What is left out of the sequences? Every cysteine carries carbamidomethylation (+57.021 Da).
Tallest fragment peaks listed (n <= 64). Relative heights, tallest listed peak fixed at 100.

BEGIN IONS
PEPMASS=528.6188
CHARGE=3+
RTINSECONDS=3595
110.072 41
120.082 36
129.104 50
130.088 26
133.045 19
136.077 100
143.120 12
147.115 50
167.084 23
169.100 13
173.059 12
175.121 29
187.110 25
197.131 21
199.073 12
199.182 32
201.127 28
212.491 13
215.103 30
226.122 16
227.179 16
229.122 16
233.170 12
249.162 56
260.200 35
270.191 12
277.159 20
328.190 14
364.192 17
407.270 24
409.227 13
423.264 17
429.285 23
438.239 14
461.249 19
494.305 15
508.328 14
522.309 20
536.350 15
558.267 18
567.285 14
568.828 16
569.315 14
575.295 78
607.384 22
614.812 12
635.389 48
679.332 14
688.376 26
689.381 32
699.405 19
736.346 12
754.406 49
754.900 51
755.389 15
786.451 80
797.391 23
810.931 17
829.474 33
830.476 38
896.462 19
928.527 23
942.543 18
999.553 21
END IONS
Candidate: VPPSLLCEINTNAR, 90%
Mods: only the fixed ones
Theoretical neutral mass: 1582.8137 Da
Precursor error: +13.1 ppm
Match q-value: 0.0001
Protein: p21-activated protein kinase-interacting protein 1 (PAK1IP1, Q9NWT1)
Protein positions: 282-295
Protein's organism: Homo sapiens
Observed mass: 1582.835 Da
Residues the ladder does not order: V1-P2, P3-L5, C7-E8, T11-A13
Assigned peaks:
* 175.121 = y1
* 461.249 = y4
* 575.295 = y5
* 688.376 = y6
* 197.131 = b2
* 494.305 = b5
* 607.384 = b6
* 896.462 = b8
* 558.267 = y5-17
* 133.045 = Imm-C(cam)

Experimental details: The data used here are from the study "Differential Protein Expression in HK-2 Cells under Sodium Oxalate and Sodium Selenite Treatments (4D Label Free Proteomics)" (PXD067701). Derived from Homo sapiens. Proteins were cut into peptides with trypsin. For these measurements the instrument was Q Exactive and fragmentation was done by HCD.